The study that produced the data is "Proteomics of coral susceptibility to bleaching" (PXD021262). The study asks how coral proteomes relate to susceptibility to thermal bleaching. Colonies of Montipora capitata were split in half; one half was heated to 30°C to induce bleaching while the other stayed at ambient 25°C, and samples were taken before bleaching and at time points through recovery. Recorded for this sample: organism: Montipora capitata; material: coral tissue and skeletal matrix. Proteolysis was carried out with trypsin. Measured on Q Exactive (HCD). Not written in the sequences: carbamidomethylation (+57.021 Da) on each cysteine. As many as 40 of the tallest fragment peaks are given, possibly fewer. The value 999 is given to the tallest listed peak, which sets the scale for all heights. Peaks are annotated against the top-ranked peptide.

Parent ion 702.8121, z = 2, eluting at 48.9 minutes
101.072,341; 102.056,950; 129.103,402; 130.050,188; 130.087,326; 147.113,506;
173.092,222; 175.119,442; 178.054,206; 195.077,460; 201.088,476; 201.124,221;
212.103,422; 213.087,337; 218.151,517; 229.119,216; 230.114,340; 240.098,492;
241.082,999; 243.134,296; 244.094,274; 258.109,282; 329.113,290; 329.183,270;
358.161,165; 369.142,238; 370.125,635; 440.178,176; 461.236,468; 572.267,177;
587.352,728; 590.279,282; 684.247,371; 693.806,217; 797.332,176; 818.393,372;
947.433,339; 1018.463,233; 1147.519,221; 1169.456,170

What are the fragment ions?
* 101.072 = a1
* 102.056 = immonium E
* 129.103 = y1-H2O
* 130.087 = y1-NH3
* 147.113 = y1
* 173.092 = int(EA-CO)
* 201.088 = int(EA)
* 201.124 = y2-NH3
* 218.151 = y2
* 229.119 = int(DL)
* 230.114 = a2
* 240.098 = b2-H2O
* 241.082 = b2-NH3
* 243.134 = int(LE)
* 244.094 = int(EN)
* 258.109 = b2
* 329.183 = y3-H2O
* 358.161 = int(EDL)
* 369.142 = b3-H2O
* 370.125 = b3-NH3
* 440.178 = b4-H2O
* 461.236 = y4
* 572.267 = y5-H2O
* 590.279 = y5
* 684.247 = b6-H2O
* 693.806 = prec-H2O^2
* 797.332 = b7-H2O
* 818.393 = y7
* 947.433 = y8
* 1018.463 = y9
* 1147.519 = y10
* 1169.456 = b10-H2O

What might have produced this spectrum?
1) QEEAEDLENEAK (prob. 99%)

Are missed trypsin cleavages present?
No missed sites.

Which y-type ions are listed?
y1, y2, y4, y5, y7, y8, y9 and y10.

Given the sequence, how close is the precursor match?
With a calculated m/z of 702.8099, the error comes to +3.1 ppm.

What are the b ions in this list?
b2.